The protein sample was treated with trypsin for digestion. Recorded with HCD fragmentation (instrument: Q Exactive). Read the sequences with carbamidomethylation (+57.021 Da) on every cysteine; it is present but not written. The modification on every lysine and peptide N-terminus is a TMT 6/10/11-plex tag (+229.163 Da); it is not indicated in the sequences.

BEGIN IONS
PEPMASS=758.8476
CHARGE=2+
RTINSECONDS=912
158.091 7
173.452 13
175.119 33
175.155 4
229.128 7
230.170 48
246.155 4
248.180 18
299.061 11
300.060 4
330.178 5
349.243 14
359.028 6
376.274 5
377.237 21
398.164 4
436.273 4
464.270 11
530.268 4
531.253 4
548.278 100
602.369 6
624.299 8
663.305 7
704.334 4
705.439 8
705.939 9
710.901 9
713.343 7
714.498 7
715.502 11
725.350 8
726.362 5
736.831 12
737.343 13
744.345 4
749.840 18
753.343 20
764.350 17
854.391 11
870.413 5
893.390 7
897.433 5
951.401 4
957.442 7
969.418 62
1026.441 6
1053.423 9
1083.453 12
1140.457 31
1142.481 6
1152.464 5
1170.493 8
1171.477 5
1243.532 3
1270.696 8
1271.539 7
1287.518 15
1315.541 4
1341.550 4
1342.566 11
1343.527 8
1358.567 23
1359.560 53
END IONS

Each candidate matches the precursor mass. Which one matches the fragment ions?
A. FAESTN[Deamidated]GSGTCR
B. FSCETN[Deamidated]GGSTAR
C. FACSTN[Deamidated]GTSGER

FSCETN[Deamidated]GGSTAR (B). Matched b and y ions stand at 4 for A, 19 for B and 4 for C.

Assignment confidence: secure
Marked peaks:
y1	175.119
y2	246.155
y6	548.278
y7	663.305
y8	764.350
y9	893.390
y10	1053.423
y11	1140.457
b1	377.237
b2	464.270
b3	624.299
b4	753.343
b5	854.391
b6	969.418
b7	1026.441
b8	1083.453
b9	1170.493
b10	1271.539
b11	1342.566
y1-NH3	158.091
y2-NH3	229.128
y3-NH3	330.178
y6-H2O	530.268
y6-NH3	531.253
b6-H2O	951.401
a1	349.243
a2	436.273
a4	725.350
p-H2O++	749.840
intact tag	230.170